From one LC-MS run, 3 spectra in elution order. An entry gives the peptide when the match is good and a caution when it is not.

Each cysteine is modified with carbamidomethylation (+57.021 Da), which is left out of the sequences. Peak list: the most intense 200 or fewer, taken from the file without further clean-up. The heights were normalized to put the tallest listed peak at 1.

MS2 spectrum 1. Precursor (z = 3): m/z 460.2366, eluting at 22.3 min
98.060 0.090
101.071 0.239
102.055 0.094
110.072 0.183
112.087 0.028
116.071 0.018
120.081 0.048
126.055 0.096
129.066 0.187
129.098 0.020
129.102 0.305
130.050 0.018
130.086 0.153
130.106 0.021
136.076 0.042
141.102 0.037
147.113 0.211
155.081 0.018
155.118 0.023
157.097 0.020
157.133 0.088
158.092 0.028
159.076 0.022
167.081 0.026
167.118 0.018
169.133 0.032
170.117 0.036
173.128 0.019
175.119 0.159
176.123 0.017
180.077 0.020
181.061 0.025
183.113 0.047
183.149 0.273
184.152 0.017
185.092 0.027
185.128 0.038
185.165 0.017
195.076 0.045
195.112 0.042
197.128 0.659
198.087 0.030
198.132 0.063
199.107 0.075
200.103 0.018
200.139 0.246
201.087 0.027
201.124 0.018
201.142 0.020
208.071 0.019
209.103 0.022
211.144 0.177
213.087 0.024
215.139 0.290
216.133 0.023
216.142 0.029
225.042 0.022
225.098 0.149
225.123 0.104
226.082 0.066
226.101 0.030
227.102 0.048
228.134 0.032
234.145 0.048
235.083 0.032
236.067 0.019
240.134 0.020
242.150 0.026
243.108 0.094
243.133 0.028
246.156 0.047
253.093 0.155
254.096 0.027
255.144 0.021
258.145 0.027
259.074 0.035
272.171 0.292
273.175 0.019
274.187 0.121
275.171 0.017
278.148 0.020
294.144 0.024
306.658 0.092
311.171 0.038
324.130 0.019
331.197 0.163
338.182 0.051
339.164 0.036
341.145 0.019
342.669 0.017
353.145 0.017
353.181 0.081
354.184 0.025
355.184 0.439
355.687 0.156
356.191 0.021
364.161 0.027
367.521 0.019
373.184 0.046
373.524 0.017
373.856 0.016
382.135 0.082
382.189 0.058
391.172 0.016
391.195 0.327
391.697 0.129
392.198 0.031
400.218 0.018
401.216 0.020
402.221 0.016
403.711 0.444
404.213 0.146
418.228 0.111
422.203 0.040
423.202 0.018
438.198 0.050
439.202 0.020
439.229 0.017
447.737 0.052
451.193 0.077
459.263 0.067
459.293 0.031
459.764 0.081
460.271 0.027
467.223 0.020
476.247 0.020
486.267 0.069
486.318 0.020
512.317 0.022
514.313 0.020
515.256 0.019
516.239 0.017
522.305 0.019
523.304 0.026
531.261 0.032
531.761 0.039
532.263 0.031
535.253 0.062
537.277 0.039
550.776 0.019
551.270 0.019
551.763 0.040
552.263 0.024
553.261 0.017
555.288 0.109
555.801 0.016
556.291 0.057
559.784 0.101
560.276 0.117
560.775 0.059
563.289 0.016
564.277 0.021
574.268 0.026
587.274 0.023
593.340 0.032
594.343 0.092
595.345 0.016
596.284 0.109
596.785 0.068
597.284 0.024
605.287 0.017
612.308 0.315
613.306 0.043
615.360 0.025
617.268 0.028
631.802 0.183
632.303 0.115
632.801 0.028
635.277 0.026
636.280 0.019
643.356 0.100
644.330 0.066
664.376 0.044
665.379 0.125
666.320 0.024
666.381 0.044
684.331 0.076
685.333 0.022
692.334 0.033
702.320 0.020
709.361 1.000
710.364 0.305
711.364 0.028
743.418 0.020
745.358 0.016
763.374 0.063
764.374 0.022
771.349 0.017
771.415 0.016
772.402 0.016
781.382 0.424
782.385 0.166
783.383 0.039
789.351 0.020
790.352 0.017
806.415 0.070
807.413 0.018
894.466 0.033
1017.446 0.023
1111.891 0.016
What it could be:
1) EIQNLPEHSPSK - 99%
Matched peaks: 101.071 is imm Q, 102.055 is a1, 110.072 is imm H, 129.102 is y1-H2O, 130.086 is y1-NH3, 130.106 is y1-H2O M+1, 147.113 is y1, 157.097 is y3-H2O++, 215.139 is a2, 216.133 is y2-H2O, 216.142 is a2 M+1, 225.123 is b2-H2O, 234.145 is y2, 243.133 is b2, 278.148 is y5++, 331.197 is y3, 342.669 is y6++, 353.181 is b3-H2O, 354.184 is b3-H2O M+1, 356.191 is internal-IQN, 364.161 is internal-PEH, 382.189 is y7-H2O++, 391.195 is y7++, 391.697 is y7++ M+1, 392.198 is y7++ M+2, 400.218 is y4-H2O, 418.228 is y4, 447.737 is y8++, 451.193 is internal-PEHS, 467.223 is b4-H2O, 516.239 is b9-NH3++, 537.277 is y5-H2O, 555.288 is y5, 556.291 is y5 M+1, 559.784 is y10-H2O++, 560.276 is y10-NH3++, 560.775 is y10-NH3++ M+1, 564.277 is b10-H2O++, 635.277 is internal-PEHSPS, 636.280 is internal-PEHSPS M+1, 666.320 is y6-H2O, 684.331 is y6, 685.333 is y6 M+1, 763.374 is y7-H2O, 764.374 is y7-H2O M+1, 781.382 is y7, 782.385 is y7 M+1, 783.383 is y7 M+2, 894.466 is y8

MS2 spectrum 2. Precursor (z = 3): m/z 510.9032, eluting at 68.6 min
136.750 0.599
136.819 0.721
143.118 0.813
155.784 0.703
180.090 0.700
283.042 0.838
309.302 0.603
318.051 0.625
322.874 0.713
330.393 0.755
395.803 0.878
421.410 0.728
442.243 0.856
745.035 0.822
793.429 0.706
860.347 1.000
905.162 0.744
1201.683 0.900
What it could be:
1) DRSECHKVDQEK - 60%
Matched peaks: 180.090 is b3++, 442.243 is y7++

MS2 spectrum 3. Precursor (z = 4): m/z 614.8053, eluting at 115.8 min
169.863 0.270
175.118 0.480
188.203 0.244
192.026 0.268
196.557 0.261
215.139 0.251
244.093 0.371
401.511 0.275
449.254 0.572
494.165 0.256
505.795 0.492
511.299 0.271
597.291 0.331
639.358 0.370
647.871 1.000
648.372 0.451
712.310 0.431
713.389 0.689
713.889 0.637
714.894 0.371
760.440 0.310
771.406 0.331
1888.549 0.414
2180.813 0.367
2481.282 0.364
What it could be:
1) ELKDEDWDMGNIIHTLTNRR - 90%
Matched peaks: 175.118 is y1, 215.139 is a2, 449.254 is y7++, 505.795 is y8++, 597.291 is b5-H2O, 639.358 is y11-NH3++, 647.871 is y11++, 648.372 is y11++ M+1, 712.310 is b6-H2O, 713.389 is y12++, 713.889 is y12++ M+1, 760.440 is y6

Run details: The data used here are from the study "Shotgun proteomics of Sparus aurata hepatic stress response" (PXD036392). The analysed material came from Sparus aurata. Label-free shotgun proteomics of gilthead seabream liver to characterise the hepatic stress response. Three separate trials (overcrowding, repeated net handling with air exposure, and hypoxia) each compared a control group with a challenged group in triplicate tanks, with two fish sampled per tank. The sample: material: liver; trial: overcrowding; time: 54 days. Proteolytic enzyme: trypsin. The spectra were recorded on Q Exactive.